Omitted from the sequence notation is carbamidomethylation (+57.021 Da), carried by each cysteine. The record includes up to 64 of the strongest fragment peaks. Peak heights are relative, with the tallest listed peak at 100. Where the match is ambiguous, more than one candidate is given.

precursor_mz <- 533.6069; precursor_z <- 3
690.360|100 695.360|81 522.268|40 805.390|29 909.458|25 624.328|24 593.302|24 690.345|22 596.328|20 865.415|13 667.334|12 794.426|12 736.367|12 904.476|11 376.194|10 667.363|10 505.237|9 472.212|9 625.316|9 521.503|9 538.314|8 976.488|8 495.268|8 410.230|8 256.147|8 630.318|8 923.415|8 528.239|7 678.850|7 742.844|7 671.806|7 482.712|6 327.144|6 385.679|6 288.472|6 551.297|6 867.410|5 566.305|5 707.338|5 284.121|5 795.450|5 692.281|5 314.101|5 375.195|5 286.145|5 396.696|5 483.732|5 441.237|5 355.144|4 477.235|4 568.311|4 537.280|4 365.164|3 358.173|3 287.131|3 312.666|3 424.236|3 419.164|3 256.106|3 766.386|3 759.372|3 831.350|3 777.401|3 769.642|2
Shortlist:
1) SRPPWAVDPAFAER	0.99
PTMs: none | Chemical formula: C73H107N21O20 | Calculated mass: 1597.8001 Da | Bond coverage: 7 of 13 | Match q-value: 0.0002 | Observed mass: 1597.799 Da | Residues whose order the peaks leave open: S1-W5, A12-R14
Assignments: 287.131: y2-NH3 | 312.666: b5(2+) | 358.173: y3-NH3 | 375.195: y3 | 505.237: y4-NH3 | 522.268: y4 | 551.297: internal PPWAV | 593.302: y5 | 596.328: a5 | 624.328: b5 | 667.363: a6 | 690.360: y6 | 695.360: b6 | 777.401: b7-NH3 | 794.426: b7 | 805.390: y7 | 909.458: b8

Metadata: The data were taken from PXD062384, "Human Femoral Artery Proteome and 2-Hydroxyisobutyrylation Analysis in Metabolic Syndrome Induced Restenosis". The sample analysed here came from Homo sapiens. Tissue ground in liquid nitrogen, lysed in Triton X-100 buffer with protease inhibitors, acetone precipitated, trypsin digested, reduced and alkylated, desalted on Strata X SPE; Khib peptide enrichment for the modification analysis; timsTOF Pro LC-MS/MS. The proteins had been digested by trypsin. Measurements were performed with timsTOF Pro as the instrument. Peaks come from MaxQuant's processed lists, in which most multiply charged fragments are given as 1+.